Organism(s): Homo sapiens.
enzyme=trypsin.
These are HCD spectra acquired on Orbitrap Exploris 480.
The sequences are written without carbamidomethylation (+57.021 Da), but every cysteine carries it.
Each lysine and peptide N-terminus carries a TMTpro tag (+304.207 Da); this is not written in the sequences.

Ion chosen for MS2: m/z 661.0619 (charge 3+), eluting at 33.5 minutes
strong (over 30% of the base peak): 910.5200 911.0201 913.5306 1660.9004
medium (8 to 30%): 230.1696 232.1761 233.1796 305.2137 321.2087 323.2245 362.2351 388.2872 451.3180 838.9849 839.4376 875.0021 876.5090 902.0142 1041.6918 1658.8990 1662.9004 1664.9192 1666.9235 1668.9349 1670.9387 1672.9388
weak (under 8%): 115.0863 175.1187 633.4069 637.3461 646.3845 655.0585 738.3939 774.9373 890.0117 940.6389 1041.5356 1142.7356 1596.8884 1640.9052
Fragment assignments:
m/z 451.32: y1
m/z 940.64: y3
m/z 1041.69: y4
m/z 1142.74: y5
m/z 362.24: b1
m/z 637.35: b4
m/z 738.39: b5
m/z 839.44: b6
m/z 1041.54: b8
m/z 655.06: parent-H2O+++
m/z 305.21: intact tag
Candidate: GTSSTTTTGKK (prob. 90%)
Modified residues: only the fixed ones | Molecular formula: C66[13C]21H152N16[15N]6O28 | Monoisotopic mass: 1980.1673 Da | Error: -1.7 ppm | Share of listed intensity explained: 18% | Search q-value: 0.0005 | Source protein: Plasminogen (PLG, P00747) | Position in protein: 387-397 | Taxon: Homo sapiens | Measured neutral mass: 1980.164 Da | Order not fixed by the main ion series: T2-S4, G9-K10